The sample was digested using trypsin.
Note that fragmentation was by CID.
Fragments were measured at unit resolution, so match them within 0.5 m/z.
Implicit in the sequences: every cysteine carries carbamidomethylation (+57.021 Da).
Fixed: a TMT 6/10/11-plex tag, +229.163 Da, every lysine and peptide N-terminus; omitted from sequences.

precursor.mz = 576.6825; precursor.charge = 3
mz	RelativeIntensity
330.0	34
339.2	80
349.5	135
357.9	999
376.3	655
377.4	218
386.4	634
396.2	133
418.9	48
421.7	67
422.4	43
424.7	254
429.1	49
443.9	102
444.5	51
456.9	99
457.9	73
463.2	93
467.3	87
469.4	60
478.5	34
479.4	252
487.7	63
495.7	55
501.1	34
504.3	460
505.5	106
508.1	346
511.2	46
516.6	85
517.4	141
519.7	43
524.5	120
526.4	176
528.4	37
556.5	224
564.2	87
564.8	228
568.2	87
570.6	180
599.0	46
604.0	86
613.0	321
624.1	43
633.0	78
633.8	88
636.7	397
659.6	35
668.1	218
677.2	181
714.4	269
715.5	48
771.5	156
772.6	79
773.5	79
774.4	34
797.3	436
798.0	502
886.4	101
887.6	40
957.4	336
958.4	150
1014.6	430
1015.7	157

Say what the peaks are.
376.3	y1
504.3	y2
714.4	y4
357.9	y4^2+
771.5	y5
386.4	y5^2+
421.7	y6^2+
478.5	y7^2+
773.5	b5
886.4	b6
443.9	b6^2+
957.4	b7
479.4	b7^2+
1014.6	b8
508.1	b8^2+
556.5	b9^2+
613.0	b10^2+
677.2	b11^2+
604.0	b10-H2O^2+
668.1	b11-H2O^2+
517.4	a3
377.4	y1 isotope
505.5	y2 isotope
715.5	y4 isotope
772.6	y5 isotope
774.4	b5 isotope
958.4	b7 isotope
1015.7	b8 isotope

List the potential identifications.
{"LSDIDLAGPLQK": "99%"}

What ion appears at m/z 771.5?
At m/z 771.5: y5, corresponding to the last 5 residues (GPLQK), charge 1+.